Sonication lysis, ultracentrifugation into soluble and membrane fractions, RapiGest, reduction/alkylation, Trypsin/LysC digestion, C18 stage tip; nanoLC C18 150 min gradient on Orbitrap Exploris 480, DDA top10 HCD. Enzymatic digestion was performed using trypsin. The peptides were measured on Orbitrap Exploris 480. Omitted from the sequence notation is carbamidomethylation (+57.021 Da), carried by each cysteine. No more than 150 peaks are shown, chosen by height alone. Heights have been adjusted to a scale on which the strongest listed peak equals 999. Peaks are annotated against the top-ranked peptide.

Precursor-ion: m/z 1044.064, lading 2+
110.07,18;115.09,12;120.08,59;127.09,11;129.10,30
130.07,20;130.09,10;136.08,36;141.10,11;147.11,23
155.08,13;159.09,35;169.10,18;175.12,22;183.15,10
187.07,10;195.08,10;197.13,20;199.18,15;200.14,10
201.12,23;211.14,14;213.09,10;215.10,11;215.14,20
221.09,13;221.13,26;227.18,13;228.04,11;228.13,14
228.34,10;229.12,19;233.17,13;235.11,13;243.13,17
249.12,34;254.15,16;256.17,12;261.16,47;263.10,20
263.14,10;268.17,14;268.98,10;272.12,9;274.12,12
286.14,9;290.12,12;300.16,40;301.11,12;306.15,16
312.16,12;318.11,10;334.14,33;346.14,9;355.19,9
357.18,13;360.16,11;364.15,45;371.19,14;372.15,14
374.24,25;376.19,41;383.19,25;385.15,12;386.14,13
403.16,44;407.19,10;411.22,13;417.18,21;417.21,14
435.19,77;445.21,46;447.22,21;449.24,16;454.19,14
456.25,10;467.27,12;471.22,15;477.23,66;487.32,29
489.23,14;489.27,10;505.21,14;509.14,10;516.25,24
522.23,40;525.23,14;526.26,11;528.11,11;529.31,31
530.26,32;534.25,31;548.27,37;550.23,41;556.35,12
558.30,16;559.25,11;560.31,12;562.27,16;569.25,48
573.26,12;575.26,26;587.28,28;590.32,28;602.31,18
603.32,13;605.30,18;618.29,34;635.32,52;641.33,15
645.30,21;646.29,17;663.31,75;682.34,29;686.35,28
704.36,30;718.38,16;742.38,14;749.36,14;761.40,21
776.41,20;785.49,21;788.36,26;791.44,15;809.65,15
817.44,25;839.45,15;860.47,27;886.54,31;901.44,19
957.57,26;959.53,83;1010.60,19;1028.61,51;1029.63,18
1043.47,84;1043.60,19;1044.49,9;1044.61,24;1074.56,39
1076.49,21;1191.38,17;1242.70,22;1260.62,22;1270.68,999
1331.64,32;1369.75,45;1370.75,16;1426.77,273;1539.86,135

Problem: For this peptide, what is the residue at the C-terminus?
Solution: The residue is arginine (R).

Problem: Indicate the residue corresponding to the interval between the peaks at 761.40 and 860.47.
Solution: The gap equals 99.07 and corresponds to valine (V), which has a residue mass of 99.07.

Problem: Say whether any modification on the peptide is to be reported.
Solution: No.

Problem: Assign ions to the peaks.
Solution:
175.12  y1 +R
529.31  y5
761.40  y7 +MT
860.47  y8 +V
959.53  y9 +V
1074.56  y10 +D
1270.68  y12 +PV
1369.75  y13 +V
1426.77  y14 +G
1539.86  y15 +I
249.12  b2 +TF
306.15  b3 +G
435.19  b4 +E
548.27  b5 +I
718.38  b7 +IG
817.44  b8 +V
417.18  b4-H2O
530.26  b5-H2O
221.13  a2
407.19  a4
187.07  internal GE
197.13  internal VP
199.18  internal II-CO
215.10  internal VD
215.14  internal EI-CO
227.18  internal II
243.13  internal EI
254.15  internal GVP
286.14  internal TPS
300.16  internal GEI
312.16  internal PVD
334.14  internal FGE
355.19  internal PSGL
411.22  internal VPVD
447.22  internal FGEI
641.33  internal PVDVVM
120.08  imm. F
1370.75  y13 iso1

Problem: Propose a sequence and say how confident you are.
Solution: TFGEIIGVPVDVVMTPSGLR (99%)

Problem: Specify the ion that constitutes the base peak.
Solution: mz=1270.68; ion=y12; description=the last 12 residues (PVDVVMTPSGLR), charge 1+

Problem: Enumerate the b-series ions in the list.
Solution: b2, b3, b4, b5, b7 and b8.